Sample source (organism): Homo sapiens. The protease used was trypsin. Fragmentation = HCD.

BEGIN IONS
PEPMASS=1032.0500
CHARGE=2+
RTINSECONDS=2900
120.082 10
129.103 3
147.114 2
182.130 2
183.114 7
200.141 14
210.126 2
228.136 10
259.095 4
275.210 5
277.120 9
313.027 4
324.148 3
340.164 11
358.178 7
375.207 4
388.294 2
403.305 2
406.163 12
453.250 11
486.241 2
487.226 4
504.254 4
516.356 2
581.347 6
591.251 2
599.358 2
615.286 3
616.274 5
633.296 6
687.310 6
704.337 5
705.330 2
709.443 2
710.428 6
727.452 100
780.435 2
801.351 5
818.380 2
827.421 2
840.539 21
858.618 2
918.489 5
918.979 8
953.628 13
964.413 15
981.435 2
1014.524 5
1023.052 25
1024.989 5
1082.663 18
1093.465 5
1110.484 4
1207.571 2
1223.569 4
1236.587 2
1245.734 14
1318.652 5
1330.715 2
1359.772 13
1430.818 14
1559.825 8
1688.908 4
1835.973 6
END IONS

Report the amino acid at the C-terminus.
K (lysine).

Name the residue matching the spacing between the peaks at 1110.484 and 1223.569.
The peaks are 113.085 apart, matching leucine or isoleucine (L/I) with residue mass 113.084.

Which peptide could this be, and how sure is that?
QVFEEANYEIIPNQIKK (99%)

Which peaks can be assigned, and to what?
y1 at 147.114, y2 at 275.210, y3 at 388.294, y4 at 516.356, y6 at 727.452, y7 at 840.539, y8 at 953.628, y9 at 1082.663, y10 at 1245.734, y11 at 1359.772, y12 at 1430.818, y13^2+ at 780.435, y14 at 1688.908, y15 at 1835.973, y15^2+ at 918.489, b2 at 228.136, b3 at 375.207, b4 at 504.254, b5 at 633.296, b6 at 704.337, b7 at 818.380, b8 at 981.435, b9 at 1110.484, b10 at 1223.569, y1-18 at 129.103, y6-17 at 710.428, b2-18 at 210.126, b3-17 at 358.178, b4-18 at 486.241, b4-17 at 487.226, b5-18 at 615.286, b5-17 at 616.274, b6-17 at 687.310, b7-17 at 801.351, b8-17 at 964.413, b9-17 at 1093.465, b11-18 at 1318.652, a2 at 200.141, parent-18^2+ at 1023.052, EE internal at 259.095, FE internal at 277.120, PNQ internal at 340.164, FEE internal at 406.163, IPNQ internal at 453.250, PNQIK internal at 581.347, F immonium at 120.082

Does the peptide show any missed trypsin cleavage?
1 altogether: after K16.

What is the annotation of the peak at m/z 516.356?
The signal at m/z 516.356 is annotated y4: the last 4 residues (QIKK), charge 1+.

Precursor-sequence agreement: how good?
We calculate m/z 1032.0440, so the error is +5.8 ppm.